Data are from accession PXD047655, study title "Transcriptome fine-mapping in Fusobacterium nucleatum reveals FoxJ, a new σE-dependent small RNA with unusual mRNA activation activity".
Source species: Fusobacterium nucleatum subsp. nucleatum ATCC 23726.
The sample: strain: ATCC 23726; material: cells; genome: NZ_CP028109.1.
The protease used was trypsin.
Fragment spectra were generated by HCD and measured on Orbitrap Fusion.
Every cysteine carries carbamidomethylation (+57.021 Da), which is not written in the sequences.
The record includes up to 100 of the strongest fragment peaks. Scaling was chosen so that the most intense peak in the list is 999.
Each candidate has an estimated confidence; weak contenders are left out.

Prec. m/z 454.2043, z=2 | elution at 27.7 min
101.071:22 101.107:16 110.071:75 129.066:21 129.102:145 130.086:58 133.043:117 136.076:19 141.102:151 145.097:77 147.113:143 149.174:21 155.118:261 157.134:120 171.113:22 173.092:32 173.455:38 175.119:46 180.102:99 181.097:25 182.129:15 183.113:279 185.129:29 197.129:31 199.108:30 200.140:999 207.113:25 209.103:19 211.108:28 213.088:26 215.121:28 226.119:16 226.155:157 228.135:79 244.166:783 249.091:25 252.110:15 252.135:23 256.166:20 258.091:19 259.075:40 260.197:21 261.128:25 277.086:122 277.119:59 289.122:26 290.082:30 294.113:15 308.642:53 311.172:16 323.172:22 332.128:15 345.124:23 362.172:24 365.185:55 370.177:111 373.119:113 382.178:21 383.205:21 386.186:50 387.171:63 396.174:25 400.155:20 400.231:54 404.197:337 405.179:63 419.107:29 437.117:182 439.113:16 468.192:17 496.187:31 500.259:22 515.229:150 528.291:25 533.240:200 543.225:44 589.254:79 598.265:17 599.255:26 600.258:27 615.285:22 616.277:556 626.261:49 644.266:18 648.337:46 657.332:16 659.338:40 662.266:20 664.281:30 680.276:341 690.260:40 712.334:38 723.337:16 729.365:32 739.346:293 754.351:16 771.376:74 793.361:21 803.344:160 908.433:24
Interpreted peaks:
* 101.107 = imm(K)
* 129.102 = y(1)-H2O+
* 130.086 = y(1)-NH3+
* 133.043 = imm(C(cam))
* 147.113 = y(1)+
* 200.140 = a(2)+
* 211.108 = b(2)-NH3+
* 226.155 = y(2)-H2O+
* 228.135 = b(2)+
* 244.166 = y(2)+
* 311.172 = b(3)-CH4SO+
* 332.128 = y(5)-NH3++
* 386.186 = y(3)-H2O+
* 387.171 = y(3)-NH3+
* 404.197 = y(3)+
* 419.107 = M(+15.99)EC-H2O internal
* 437.117 = M(+15.99)EC internal
* 515.229 = y(4)-H2O+
* 533.240 = y(4)+
* 616.277 = y(5)-CH4SO+
* 662.266 = y(5)-H2O+
* 680.276 = y(5)+
* 729.365 = y(6)-CH4SO+
* 793.361 = y(6)+
Plausible peptides:
1. NIM(+15.99)ECPK	99%
Modifications: oxidation on M3
Chemical formula: C36H62N10O13S2
Error: +0.1 ppm
Bond coverage: 6 of 6
Neutral mass: 906.394 Da
Residues whose order the peaks leave open: none
Likely co-fragmented peptide: IAPTAHNEQPQR (3+), giving y(1)+ 175.119, b(2)+ 185.129, y(3)+ 400.231, y(4)+ 528.291, y(5)+ 657.332, y(6)+ 771.376, y(7)+ 908.433